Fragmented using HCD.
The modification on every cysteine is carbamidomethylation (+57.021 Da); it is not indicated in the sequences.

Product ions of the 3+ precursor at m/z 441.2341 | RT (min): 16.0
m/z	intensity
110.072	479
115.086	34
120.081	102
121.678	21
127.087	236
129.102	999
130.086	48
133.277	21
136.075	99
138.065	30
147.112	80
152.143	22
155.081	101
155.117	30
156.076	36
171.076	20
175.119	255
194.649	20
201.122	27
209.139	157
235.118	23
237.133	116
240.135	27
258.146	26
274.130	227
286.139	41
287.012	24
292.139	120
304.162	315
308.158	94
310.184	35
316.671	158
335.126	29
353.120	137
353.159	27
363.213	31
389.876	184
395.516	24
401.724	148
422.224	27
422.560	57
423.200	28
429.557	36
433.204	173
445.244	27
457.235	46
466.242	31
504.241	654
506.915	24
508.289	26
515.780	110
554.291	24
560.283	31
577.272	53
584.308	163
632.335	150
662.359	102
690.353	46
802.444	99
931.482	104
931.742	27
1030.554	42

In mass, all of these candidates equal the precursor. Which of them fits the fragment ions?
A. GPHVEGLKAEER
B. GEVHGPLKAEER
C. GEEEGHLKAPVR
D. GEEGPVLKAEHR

GPHVEGLKAEER (A). Series b and y, matched ions: 18 for A, 11 for B, 1 for C and 1 for D.

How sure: confident
Labelled peaks: 110.072 immonium H, 127.087 a2, 155.081 b2, 175.119 y1, 209.139 internal HV-CO, 235.118 internal PH, 237.133 internal HV, 274.130 b3-H2O, 286.139 internal VEG, 292.139 b3, 304.162 y2, 308.158 y5-NH3²⁺, 316.671 y5²⁺, 389.876 y10³⁺, 401.724 y7²⁺, 422.224 y11³⁺, 423.200 internal HVEG, 433.204 y3, 445.244 b9²⁺, 457.235 y8-H2O²⁺, 466.242 y8²⁺, 504.241 y4, 515.780 y9²⁺, 577.272 b6, 584.308 y10²⁺, 632.335 y5, 662.359 a7, 690.353 b7, 802.444 y7, 931.482 y8, 1030.554 y9